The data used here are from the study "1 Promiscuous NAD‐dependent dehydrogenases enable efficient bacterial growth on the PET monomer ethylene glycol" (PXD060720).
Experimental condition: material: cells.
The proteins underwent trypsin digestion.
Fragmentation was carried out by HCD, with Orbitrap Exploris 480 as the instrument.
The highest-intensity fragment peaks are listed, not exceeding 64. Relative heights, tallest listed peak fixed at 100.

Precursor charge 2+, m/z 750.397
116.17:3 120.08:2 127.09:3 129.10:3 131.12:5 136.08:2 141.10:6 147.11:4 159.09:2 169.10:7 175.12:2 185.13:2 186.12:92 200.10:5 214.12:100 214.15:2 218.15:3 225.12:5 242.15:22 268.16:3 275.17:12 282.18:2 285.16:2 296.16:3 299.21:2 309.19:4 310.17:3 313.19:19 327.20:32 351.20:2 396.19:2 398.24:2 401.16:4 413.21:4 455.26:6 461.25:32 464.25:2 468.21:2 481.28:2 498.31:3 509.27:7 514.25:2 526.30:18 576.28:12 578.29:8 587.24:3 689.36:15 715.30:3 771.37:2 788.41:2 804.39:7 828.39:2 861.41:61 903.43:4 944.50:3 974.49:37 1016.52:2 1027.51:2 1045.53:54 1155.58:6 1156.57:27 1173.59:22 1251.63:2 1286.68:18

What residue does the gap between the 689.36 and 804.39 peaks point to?
The match is aspartate (D): gap 115.03, residue mass 115.03.

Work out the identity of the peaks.
147.11  y1 +K
218.15  y2 +A
275.17  y3 +G
461.25  y4 +W
576.28  y5 +D
689.36  y6 +I
804.39  y7 +D
861.41  y8 +G
974.49  y9 +I
1045.53  y10 +A
1173.59  y11 +Q
1286.68  y12 +I
214.12  b2 +NV
327.20  b3 +I
455.26  b4 +Q
526.30  b5 +A
129.10  y1-H2O
1155.58  y11-H2O
1156.57  y11-NH3
578.29  y11-H2O(2+)
309.19  b3-H2O
310.17  b3-NH3
509.27  b5-NH3
186.12  a2
299.21  a3
498.31  a5
185.13  int AI
200.10  int QA
214.15  int IQ-CO
242.15  int IQ
313.19  int IQA
401.16  int GDID
159.09  imm. W

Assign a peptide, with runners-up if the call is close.
NVIQAIGDIDWGAK [0.99]

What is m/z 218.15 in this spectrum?
m/z 218.15 is labelled y2, which refers to the last 2 residues (AK), charge 1+.